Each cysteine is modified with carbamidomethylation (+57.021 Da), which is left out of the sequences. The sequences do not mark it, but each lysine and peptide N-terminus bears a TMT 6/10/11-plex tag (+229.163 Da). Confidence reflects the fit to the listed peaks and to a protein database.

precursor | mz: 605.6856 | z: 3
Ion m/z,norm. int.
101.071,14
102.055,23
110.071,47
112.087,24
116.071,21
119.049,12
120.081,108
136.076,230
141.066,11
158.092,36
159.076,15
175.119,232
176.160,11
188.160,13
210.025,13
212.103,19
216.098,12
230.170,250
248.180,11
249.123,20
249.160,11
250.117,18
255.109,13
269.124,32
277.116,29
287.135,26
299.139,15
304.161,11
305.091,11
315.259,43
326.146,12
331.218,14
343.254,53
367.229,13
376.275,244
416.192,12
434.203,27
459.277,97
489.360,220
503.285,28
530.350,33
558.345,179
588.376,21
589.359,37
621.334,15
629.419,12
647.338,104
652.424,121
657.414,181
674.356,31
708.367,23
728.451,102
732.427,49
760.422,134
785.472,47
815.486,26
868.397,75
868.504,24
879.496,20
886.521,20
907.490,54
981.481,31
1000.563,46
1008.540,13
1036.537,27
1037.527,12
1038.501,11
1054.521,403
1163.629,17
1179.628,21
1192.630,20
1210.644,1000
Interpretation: TQVVAGTNYYIK - 0.99
Modified residues: only the fixed ones | Formula: C78[13C]8H137N17[15N]2O23 | Theoretical neutral mass: 1814.0344 Da | Precursor error: +0.3 ppm | Explained intensity: 38% | Cleavages seen: 11 of 11 | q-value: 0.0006 | From protein: Cystatin-A (CSTA, P01040) | Position in protein: 45-56 | Organism: Homo sapiens | Order not shown by the fragments: none
Ions assigned: 101.071 (Q immonium), 136.076 (Y immonium), 230.170 (cleaved tag), 331.218 (b1), 376.275 (y1), 459.277 (b2), 489.360 (y2), 530.350 (a3), 558.345 (b3), 629.419 (a4), 652.424 (y3), 657.414 (b4), 728.451 (b5), 785.472 (b6), 815.486 (y4), 868.504 (b7-H2O), 886.521 (b7), 1000.563 (b8), 1163.629 (b9)

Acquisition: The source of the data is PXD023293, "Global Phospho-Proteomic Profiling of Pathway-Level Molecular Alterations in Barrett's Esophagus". The specimen is from Homo sapiens. Sample conditions: material: esophageal biopsy; multiplexed: Barrett's esophagus, paired adjacent normal and non-Barrett's control biopsies. Digestion enzyme: trypsin. Note that the instrument was Q Exactive HF-X. Charge deconvolution was applied to those fragments whose charge was readable.